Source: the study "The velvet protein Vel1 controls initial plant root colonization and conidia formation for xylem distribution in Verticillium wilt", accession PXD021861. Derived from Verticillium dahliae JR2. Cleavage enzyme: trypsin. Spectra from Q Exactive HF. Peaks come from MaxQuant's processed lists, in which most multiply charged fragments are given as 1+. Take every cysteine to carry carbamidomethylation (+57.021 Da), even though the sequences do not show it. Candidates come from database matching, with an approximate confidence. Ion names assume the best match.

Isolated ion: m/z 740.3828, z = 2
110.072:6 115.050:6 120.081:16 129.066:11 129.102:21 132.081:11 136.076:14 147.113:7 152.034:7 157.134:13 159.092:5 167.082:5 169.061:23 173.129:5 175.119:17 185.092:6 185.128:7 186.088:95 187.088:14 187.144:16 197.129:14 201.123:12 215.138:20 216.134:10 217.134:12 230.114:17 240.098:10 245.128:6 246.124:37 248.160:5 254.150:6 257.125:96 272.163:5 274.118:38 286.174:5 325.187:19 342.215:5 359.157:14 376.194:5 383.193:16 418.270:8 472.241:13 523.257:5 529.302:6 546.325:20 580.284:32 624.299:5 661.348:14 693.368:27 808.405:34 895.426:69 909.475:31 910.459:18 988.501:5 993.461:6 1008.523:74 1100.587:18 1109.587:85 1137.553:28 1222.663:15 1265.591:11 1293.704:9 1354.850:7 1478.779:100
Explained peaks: 175.119 (y1 +R), 376.194 (y3 +NS), 523.257 (y4 +F), 580.284 (y5 +G), 693.368 (y6 +L), 808.405 (y7 +D), 895.426 (y8 +S), 1008.523 (y9 +L), 1137.553 (y10 +E), 215.138 (b2 +IT), 472.241 (b4 +QE), 245.128 (y2-NH3), 624.299 (y11-H2O++), 197.129 (b2-H2O), 325.187 (b3-H2O), 187.144 (a2), 359.157 (int. TQE), 120.081 (imm F)
First choice: ITQELSDLGFNSR
Confidence in the match: fairly high, 90%
Modified residues: none | Precursor error: +9.8 ppm | Share of listed intensity explained: 32% | Bond coverage: 10 of 12 | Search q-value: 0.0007 | Measured neutral mass: 1478.751 Da | Order not fixed by the main ion series: I1-T2, N11-S12